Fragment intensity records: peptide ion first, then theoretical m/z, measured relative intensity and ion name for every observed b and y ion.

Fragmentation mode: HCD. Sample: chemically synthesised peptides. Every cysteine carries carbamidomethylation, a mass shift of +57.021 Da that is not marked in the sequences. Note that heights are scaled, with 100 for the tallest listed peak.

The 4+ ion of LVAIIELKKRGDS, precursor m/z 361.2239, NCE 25
(213.160 10) [b2],
(268.496 2) [y7^3],
(284.197 10) [b3],
(345.698 3) [y6^2],
(349.205 2) [y9^3],
(386.900 4) [y10^3],
(397.281 3) [b4],
(402.240 16) [y7^2],
(410.579 4) [y11^3],
(434.199 2) [y4],
(443.601 2) [y12^3],
(466.762 22) [y8^2],
(523.304 100) [y9^2],
(562.294 6) [y5],
(579.846 36) [y10^2],
(615.364 28) [y11^2],
(690.389 4) [y6],
(803.473 4) [y7],
(932.516 2) [y8]

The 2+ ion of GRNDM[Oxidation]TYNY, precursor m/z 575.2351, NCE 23
(182.081 50) [y1],
(214.130 2) [b2],
(296.124 86) [y2],
(346.145 6) [b6^2],
(427.677 16) [b7^2],
(443.200 5) [b4],
(459.187 8) [y3],
(484.698 48) [b8^2],
(560.235 4) [y4],
(590.235 20) [b5],
(691.283 40) [b6],
(854.346 100) [b7],
(968.389 50) [b8]

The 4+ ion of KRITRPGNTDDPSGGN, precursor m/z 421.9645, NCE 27
(133.061 26) [y1],
(190.082 7) [y2],
(247.104 4) [y3],
(380.548 3) [b10^3],
(418.890 21) [b11^3],
(431.188 2) [y5],
(451.241 4) [b12^3],
(462.280 2) [b8^2],
(480.251 2) [b13^3],
(499.259 3) [b14^3],
(512.804 2) [b9^2],
(518.266 4) [b15^3],
(570.318 15) [b10^2],
(627.831 100) [b11^2],
(676.357 7) [b12^2],
(719.873 2) [b13^2]

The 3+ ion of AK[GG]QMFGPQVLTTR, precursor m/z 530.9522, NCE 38
(175.119 29) [y1],
(276.167 9) [y2],
(314.182 6) [b2],
(377.214 47) [y3],
(407.743 14) [y7^2],
(437.716 4) [b7^2],
(442.241 20) [b3],
(490.298 100) [y4],
(573.281 13) [b4],
(589.367 89) [y5],
(717.425 42) [y6],
(720.350 8) [b5],
(777.371 16) [b6],
(814.478 19) [y7],
(871.500 27) [y8],
(1002.483 7) [b8],
(1018.568 9) [y9]

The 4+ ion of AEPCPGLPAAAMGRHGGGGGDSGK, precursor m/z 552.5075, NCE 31
(147.113 11) [y1],
(201.087 29) [b2],
(204.134 5) [y2],
(291.166 26) [y3],
(391.512 5) [y13^3],
(406.193 1) [y4],
(415.191 13) [y14^3],
(438.870 14) [y15^3],
(458.170 1) [b4],
(463.215 1) [y5],
(492.734 2) [y11^2],
(494.900 49) [y17^3],
(506.243 2) [b15^3],
(521.245 34) [y12^2],
(525.250 60) [b16^3],
(532.595 4) [y18^3],
(551.602 2) [y19^3],
(563.265 1) [b18^3],
(577.258 4) [y7],
(583.953 48) [y20^3],
(586.765 48) [y13^2],
(622.283 64) [y14^2],
(637.297 12) [y21^3],
(657.802 61) [y15^2],
(669.648 15) [y22^3],
(691.301 5) [y9],
(693.321 48) [y16^2],
(725.329 6) [b7],
(741.847 100) [y17^2],
(798.389 4) [y18^2],
(826.900 9) [y19^2],
(828.359 5) [y10],
(875.426 74) [y20^2],
(955.441 2) [y21^2],
(1041.482 2) [y12],
(1482.687 1) [y17]

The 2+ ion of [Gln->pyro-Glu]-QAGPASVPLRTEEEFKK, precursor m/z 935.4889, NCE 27
(147.113 47) [y1],
(275.208 77) [y2],
(337.151 34) [b4],
(408.188 92) [b5],
(422.276 62) [y3],
(495.220 30) [b6],
(551.319 29) [y4],
(594.288 5) [b7],
(638.848 26) [y10^2],
(680.361 22) [y5],
(688.383 8) [y11^2],
(724.854 7) [b14^2],
(731.899 13) [y12^2],
(809.404 4) [y6],
(815.944 10) [y14^2],
(844.454 15) [y15^2],
(862.436 7) [b16^2],
(910.452 7) [y7],
(960.526 14) [b10],
(1061.574 4) [b11],
(1066.553 6) [y8],
(1190.616 29) [b12],
(1276.690 99) [y10],
(1319.659 47) [b13],
(1375.758 10) [y11],
(1448.702 100) [b14],
(1462.790 5) [y12],
(1595.770 96) [b15],
(1723.865 35) [b16]

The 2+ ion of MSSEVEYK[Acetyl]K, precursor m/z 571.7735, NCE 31
(147.113 13) [y1],
(219.080 33) [b2],
(306.112 3) [b3],
(317.218 48) [y2],
(435.154 10) [b4],
(480.282 42) [y3],
(609.324 56) [y4],
(708.393 65) [y5],
(837.435 25) [y6],
(924.467 91) [y7],
(1011.499 100) [y8]

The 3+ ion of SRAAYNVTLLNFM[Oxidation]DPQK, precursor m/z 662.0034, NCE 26
(147.113 6) [y1],
(332.164 7) [b6^2],
(372.224 27) [y3],
(381.698 16) [b7^2],
(386.215 1) [b4],
(391.181 6) [y6^2],
(432.222 34) [b8^2],
(448.203 5) [y7^2],
(487.251 14) [y4],
(488.764 14) [b9^2],
(504.745 9) [y8^2],
(545.306 4) [b10^2],
(549.278 4) [b5],
(561.287 4) [y9^2],
(602.328 2) [b11^2],
(611.810 2) [y10^2],
(634.286 22) [y5],
(661.345 25) [y11^2],
(663.321 41) [b6],
(675.862 9) [b12^2],
(762.389 36) [b7],
(781.355 35) [y6],
(835.416 1) [y14^2],
(863.437 50) [b8],
(895.398 100) [y7],
(976.521 63) [b9],
(1008.482 51) [y8],
(1089.605 11) [b10],
(1121.566 18) [y9],
(1222.614 9) [y10]

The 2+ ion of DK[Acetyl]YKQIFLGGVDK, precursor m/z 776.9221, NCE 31
(147.113 27) [y1],
(262.140 59) [y2],
(286.140 100) [b2],
(361.208 9) [y3],
(418.230 19) [y4],
(449.203 34) [b3],
(475.251 60) [y5],
(483.258 4) [b7^2],
(552.824 9) [y10^2],
(568.311 2) [b9^2],
(577.298 6) [b4],
(588.335 36) [y6],
(596.822 4) [b10^2],
(634.356 12) [y11^2],
(705.357 29) [b5],
(719.409 36) [y12^2],
(735.404 59) [y7],
(818.441 28) [b6],
(848.488 44) [y8],
(965.509 14) [b7],
(976.546 50) [y9],
(1078.593 9) [b8],
(1104.641 44) [y10],
(1135.615 3) [b9],
(1192.636 7) [b10],
(1267.704 36) [y11],
(1291.704 8) [b11],
(1406.731 6) [b12]

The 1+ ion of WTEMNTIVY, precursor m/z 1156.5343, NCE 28
(281.150 10) [y2],
(288.134 33) [b2],
(394.234 3) [y3],
(417.177 100) [b3],
(548.217 49) [b4],
(662.260 54) [b5],
(763.308 87) [b6],
(876.392 84) [b7],
(975.460 40) [b8]